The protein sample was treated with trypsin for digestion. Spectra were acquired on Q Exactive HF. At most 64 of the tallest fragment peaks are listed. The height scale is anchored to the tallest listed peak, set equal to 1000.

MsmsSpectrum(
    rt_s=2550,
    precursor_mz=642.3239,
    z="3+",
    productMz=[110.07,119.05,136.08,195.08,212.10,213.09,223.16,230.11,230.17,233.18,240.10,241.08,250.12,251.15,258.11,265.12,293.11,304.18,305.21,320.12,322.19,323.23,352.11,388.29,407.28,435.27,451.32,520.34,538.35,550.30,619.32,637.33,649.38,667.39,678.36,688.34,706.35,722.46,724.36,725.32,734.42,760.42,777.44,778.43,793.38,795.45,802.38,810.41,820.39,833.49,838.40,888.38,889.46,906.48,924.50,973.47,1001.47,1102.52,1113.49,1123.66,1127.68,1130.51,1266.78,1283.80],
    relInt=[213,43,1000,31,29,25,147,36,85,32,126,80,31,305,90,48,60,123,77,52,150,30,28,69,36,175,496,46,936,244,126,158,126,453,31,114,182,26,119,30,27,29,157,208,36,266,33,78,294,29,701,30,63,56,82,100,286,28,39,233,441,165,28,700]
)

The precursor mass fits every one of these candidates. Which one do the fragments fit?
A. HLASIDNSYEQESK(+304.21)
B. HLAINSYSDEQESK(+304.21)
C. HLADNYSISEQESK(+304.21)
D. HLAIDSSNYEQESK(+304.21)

Result: D, HLAIDSSNYEQESK(+304.21). Series b and y, matched ions: 12 for A, 11 for B, 10 for C and 15 for D.

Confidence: 0.99
Ions assigned:
* 110.07 = Imm-H
* 136.08 = Imm-Y
* 223.16 = a2+
* 230.11 = internal-EQ-CO
* 240.10 = internal-EQ-H2O
* 251.15 = b2+
* 258.11 = internal-EQ
* 265.12 = internal-YE-CO
* 293.11 = internal-YE
* 304.18 = b3-H2O+
* 305.21 = tag ion
* 322.19 = b3+
* 407.28 = a4+
* 435.27 = b4+
* 451.32 = y1+
* 520.34 = y2-H2O+
* 538.35 = y2+
* 550.30 = b5+
* 619.32 = b6-H2O+
* 637.33 = b6+
* 649.38 = y3-H2O+
* 667.39 = y3+
* 688.34 = y9++
* 706.35 = b7-H2O+
* 724.36 = b7+
* 777.44 = y4-H2O+
* 778.43 = y4-NH3+
* 793.38 = y11-H2O++
* 795.45 = y4+
* 810.41 = a8+
* 820.39 = b8-H2O+
* 838.40 = b8+
* 906.48 = y5-H2O+
* 924.50 = y5+
* 973.47 = a9+
* 1001.47 = b9+
* 1102.52 = a10+
* 1113.49 = b10-NH3+
* 1130.51 = b10+